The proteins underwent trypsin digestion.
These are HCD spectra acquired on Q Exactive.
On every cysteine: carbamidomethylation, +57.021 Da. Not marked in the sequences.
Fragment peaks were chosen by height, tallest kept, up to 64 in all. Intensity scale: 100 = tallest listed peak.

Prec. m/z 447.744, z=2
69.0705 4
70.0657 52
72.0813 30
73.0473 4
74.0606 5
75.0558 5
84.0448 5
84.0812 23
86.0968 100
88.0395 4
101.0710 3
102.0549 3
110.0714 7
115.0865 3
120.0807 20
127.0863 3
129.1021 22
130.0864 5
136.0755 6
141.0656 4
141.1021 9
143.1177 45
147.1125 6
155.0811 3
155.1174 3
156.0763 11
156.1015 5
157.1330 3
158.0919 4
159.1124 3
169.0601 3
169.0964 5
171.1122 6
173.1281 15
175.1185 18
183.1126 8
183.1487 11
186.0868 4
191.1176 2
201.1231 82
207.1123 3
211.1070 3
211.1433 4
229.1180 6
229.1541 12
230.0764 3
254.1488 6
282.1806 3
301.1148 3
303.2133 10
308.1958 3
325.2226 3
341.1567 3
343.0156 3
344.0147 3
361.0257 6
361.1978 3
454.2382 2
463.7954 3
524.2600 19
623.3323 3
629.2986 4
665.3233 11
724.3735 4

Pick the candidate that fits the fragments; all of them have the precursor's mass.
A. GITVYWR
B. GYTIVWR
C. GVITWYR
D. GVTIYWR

Answer: A, GITVYWR.

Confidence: almost certain, 99%
Ion assignments: 175.1185: y1+ +R; 361.1978: y2+ +W; 524.2600: y3+ +Y; 623.3323: y4+ +V; 724.3735: y5+ +T; 171.1122: b2+ +GI; 158.0919: y1-NH3+; 254.1488: b3-H2O+; 143.1177: a2+; 72.0813: Imm-V; 74.0606: Imm-T; 86.0968: Imm-L/I; 136.0755: Imm-Y